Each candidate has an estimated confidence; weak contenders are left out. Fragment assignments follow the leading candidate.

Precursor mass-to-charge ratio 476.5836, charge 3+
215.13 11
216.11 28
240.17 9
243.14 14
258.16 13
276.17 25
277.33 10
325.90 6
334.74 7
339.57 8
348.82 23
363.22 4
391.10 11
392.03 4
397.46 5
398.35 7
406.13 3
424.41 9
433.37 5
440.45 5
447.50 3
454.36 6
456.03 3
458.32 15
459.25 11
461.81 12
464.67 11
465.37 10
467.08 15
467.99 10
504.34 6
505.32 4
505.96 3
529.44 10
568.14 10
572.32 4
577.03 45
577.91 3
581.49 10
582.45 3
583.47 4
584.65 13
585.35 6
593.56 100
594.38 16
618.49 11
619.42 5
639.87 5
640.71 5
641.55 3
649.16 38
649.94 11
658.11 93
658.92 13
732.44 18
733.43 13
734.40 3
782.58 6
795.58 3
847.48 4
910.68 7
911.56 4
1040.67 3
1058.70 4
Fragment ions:
276.17 y2 +EK
391.10 y3 +D
504.34 y4 +L
618.49 y5 +N
732.44 y6 +N
847.48 y7 +N[Deamidated]
424.41 y7++
529.44 y9++ +PI
593.56 y10++ +K
658.11 y11++ +E
243.14 b2 +IE
581.49 b5 +KPI
348.82 b6++ +N[Deamidated]
577.03 b10++
258.16 y2-H2O
215.13 a2
582.45 b5 isotope
619.42 y5 isotope
Best match: IEKPIN[Deamidated]NNLDEK
Certainty: moderate, 65%
Other possibilities: IEKPINN[Deamidated]NLDEK [very weak, 20%]; IEKPINNN[Deamidated]LDEK [very weak, 15%]
Localization is not certain.

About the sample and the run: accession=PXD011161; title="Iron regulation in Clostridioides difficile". Sample source (organism): Clostridioides difficile 050-P50-2011. Conditions of this sample: material: cells (cytoplasmic proteome); genotype: wild type; treatment: high iron; dose: 15 µM iron; time: exponential growth phase; medium: Clostridium difficile minimal medium (CDMM). Digestion was done with trypsin. MS/MS on LTQ Orbitrap Elite, fragmentation by CID. The fragment scans are low resolution (about ±0.5 m/z).